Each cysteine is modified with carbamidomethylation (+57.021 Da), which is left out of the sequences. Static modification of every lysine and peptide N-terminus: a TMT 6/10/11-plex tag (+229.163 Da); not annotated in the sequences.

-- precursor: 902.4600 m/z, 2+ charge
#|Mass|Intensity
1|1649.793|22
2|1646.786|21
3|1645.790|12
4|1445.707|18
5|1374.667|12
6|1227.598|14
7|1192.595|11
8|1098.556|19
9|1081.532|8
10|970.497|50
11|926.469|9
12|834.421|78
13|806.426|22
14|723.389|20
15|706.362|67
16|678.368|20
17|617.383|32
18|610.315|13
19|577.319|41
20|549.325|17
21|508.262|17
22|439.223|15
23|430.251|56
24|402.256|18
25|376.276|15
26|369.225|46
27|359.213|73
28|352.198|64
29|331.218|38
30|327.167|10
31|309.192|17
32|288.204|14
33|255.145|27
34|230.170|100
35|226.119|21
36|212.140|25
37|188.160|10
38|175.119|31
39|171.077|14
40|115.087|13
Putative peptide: EAFEQPQTSSTPPR - near certain
Modified residues: only the fixed ones | Molecular formula: C75[13C]4H123N20[15N]O27 | Calculated monoisotopic mass: 1802.9002 Da | Explained intensity: 75% | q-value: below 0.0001 | Observed mass: 1802.905 Da
What each peak is: 175.12: y1; 226.12: QP internal; 230.17: intact tag; 255.15: y2-NH3; 327.17: PQT internal; 331.22: a1; 352.20: y3-NH3; 359.21: b1; 369.23: y3; 402.26: a2; 430.25: b2; 549.33: a3; 577.32: b3; 678.37: a4; 706.36: b4; 806.43: a5; 834.42: b5; 970.50: y9; 1081.53: y10-NH3; 1098.56: y10; 1227.60: y11; 1374.67: y12; 1445.71: y13

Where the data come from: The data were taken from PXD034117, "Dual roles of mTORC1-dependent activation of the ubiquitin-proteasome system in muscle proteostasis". The origin of the sample is Mus musculus. Conditions of this sample: material: skeletal muscle. The sample was digested using trypsin. Instrument: Q Exactive HF.